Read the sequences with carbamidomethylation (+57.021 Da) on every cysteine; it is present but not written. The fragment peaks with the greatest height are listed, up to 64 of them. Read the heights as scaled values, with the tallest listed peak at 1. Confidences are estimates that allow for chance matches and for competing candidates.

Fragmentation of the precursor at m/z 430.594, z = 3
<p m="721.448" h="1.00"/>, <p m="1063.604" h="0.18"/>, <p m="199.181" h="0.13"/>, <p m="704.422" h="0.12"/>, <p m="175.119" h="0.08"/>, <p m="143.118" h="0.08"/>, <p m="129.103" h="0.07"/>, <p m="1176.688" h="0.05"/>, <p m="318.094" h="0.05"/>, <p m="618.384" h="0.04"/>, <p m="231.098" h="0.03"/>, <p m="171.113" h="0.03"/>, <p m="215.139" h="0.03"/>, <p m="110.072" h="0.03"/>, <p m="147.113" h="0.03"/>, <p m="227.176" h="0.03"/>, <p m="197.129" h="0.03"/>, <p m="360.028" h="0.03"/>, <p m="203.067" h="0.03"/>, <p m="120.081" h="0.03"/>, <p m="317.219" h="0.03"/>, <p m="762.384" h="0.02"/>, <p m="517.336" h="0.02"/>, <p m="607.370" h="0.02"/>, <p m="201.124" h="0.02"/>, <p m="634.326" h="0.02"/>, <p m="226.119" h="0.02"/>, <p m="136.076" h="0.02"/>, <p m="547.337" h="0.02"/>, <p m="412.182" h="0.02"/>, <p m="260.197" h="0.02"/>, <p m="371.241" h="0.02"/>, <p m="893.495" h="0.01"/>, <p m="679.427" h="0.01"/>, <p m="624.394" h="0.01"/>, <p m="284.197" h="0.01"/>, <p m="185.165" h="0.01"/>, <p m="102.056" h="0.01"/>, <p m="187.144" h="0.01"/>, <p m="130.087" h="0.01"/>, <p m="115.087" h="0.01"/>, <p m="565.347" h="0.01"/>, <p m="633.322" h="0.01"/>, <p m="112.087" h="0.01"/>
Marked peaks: imm(R-NH3) at 112.087, internal-LG-CO at 143.118, internal-LG at 171.113, y1 at 175.119, internal-PV at 197.129, a2 at 199.181, b2 at 227.176, b3 at 284.197, y3 at 371.241, internal-PPRPV at 547.337, y5-NH3 at 607.370, y5 at 624.394, y6-NH3 at 704.422, y6 at 721.448, y8 at 893.495, y10 at 1063.604, y11 at 1176.688
Peptide matches:
1) ILGIGDPPRPVR | 99%
PTMs: none; Chemical formula: C58H100N18O15; Intensity explained: 74%; Cleavages seen: 8 of 11; Protein's organism: Streptomyces rimosus; Residues whose order the peaks leave open: G5-D6, P8-R9, P10-V11

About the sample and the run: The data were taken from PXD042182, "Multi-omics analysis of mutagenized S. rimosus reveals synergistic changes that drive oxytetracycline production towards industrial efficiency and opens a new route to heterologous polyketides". Sample organism: Streptomyces rimosus subsp. rimosus. Recorded for this sample: material: cells. Protease used: trypsin. MS/MS acquired on Q Exactive HF. These are deconvoluted peaks, so an ion of higher charge, the precursor included, can appear at its 1+ m/z.